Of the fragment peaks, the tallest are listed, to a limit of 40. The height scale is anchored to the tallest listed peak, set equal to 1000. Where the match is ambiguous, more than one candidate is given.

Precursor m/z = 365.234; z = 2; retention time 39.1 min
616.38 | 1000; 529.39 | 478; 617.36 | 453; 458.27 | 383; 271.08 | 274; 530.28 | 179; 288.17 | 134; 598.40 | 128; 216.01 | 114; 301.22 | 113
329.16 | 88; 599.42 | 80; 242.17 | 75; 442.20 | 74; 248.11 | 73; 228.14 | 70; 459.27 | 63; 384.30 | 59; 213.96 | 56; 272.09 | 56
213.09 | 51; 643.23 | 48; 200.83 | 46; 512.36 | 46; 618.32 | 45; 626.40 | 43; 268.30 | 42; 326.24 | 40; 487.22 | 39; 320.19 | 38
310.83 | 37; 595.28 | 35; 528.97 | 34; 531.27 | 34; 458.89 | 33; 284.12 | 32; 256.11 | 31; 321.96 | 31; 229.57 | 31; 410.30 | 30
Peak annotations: y2 = 288.17, y4 = 458.27, y5 = 529.39, y6 = 616.38, b4 = 329.16, b5 = 442.20, y2-NH3 = 271.08, y3-NH3 = 384.30, y5-NH3 = 512.36, y6-H2O = 598.40, a4 = 301.22, y5 M+1 = 530.28, y6 M+1 = 617.36
Peptide matches:
1) LSAGLLR	medium
2) LSAGILR	very low
Mass alone cannot separate the I and L versions.

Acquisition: Derived from Arabidopsis thaliana. Conditions of this sample: genotype: DCS6 overexpression (YFP tag); treatment: immunoprecipitation bait DCS6 (YFP tag). The proteins were cleaved with trypsin. Fragmentation: HCD; instrument: Orbitrap Fusion. Fragment masses are of low resolution, good to about 0.5 m/z.